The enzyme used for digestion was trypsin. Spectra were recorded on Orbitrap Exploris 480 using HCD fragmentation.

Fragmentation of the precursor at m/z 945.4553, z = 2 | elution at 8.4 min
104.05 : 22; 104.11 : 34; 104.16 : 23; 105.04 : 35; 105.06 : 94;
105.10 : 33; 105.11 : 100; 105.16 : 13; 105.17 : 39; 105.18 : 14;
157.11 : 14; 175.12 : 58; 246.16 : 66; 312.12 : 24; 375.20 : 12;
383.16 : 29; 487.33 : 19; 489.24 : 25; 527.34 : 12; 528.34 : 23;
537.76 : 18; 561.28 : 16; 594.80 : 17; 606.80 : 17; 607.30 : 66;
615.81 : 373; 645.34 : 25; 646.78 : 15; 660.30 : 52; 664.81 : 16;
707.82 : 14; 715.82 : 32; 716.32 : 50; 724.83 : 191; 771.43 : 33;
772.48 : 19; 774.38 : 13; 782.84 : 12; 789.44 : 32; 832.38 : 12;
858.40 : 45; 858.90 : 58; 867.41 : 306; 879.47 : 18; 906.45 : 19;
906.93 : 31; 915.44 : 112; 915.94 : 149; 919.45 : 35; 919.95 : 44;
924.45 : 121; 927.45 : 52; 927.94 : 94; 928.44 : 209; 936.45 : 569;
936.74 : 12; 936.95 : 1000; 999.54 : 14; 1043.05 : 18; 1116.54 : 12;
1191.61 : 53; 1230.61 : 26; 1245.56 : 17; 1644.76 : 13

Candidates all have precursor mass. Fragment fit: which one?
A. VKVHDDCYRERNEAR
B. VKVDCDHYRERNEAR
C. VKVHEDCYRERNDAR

B - VKVDCDHYRERNEAR. Count of matched b and y ions: 10 for A, 14 for B and 4 for C.

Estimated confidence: 99%
Fragment ions: 157.11 y1-H2O, 175.12 y1, 246.16 y2, 375.20 y3, 489.24 y4, 606.80 y9-H2O++, 607.30 y9-NH3++, 615.81 y9++, 645.34 y5, 660.30 b6, 664.81 y10-NH3++, 715.82 y11-H2O++, 716.32 y11-NH3++, 724.83 y11++, 774.38 y6, 858.40 b14++, 858.90 b14++ 13C, 936.45 p-H2O++, 936.95 p-NH3++, 1116.54 b9, 1230.61 y9, 1245.56 b10, 1644.76 b13